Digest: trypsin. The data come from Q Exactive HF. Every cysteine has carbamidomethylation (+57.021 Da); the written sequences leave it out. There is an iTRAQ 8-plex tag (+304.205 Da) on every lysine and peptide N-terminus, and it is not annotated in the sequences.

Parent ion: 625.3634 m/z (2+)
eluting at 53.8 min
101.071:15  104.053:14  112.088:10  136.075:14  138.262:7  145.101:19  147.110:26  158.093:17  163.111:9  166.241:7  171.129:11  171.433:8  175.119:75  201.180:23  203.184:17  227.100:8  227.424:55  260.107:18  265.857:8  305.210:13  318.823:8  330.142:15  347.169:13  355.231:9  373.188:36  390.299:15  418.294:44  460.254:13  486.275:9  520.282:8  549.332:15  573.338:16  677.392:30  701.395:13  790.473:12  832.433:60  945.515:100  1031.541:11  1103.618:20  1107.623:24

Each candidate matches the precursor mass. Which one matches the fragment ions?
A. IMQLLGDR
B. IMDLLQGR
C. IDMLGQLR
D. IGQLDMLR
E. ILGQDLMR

A; IMQLLGDR. A count of matched b and y ions gives 10 for A, 5 for B, 3 for C, 3 for D and 3 for E.

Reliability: 99%
Peak annotations:
y1	175.119
y3	347.169
y4	460.254
y5	573.338
y6	701.395
y7	832.433
b1	418.294
b2	549.332
b3	677.392
b4	790.473
y1-17	158.093
y3-17	330.142
a1	390.299
int(MQ)	260.107
int(QLL)	355.231
int(MQL)	373.188
int(MQLL)	486.275
imm Q	101.071
imm M	104.053
imm R-17	112.088